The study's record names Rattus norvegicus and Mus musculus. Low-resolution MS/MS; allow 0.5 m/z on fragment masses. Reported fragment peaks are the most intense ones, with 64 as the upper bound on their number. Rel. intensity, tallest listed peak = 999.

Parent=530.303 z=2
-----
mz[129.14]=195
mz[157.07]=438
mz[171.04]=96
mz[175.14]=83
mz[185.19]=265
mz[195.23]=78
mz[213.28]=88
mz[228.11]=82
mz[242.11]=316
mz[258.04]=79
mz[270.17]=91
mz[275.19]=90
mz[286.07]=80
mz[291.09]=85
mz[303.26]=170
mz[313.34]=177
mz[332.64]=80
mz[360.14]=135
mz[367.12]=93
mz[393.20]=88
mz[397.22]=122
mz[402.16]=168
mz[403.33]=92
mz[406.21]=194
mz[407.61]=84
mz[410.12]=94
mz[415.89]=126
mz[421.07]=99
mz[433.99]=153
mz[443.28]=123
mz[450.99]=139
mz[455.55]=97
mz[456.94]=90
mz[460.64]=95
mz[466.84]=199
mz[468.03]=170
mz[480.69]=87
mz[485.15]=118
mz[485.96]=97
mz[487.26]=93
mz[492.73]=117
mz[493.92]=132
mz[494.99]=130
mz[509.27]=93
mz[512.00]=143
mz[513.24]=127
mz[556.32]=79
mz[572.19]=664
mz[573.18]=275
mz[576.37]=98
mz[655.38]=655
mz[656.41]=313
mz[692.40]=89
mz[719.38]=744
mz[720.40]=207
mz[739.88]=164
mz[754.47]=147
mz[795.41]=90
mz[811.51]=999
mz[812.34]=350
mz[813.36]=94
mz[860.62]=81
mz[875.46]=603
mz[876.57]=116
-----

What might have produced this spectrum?
ALGVM[Oxidation]GLVQR (prob. 99%)

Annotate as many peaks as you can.
a2 or y1-H2O = 157.07, y1 = 175.14, b2 = 185.19, b3 = 242.11, y2 = 303.26, y3 = 402.16, y5 = 572.19, y5+i = 573.18, y6 = 719.38, y6+i = 720.40, y8 = 875.46, y8+i = 876.57

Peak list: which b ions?
b2 and b3.

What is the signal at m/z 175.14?
For m/z 175.14, the assignment is y1: the last residue (R), charge 1+.

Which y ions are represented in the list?
y1, y2, y3, y5, y6 and y8.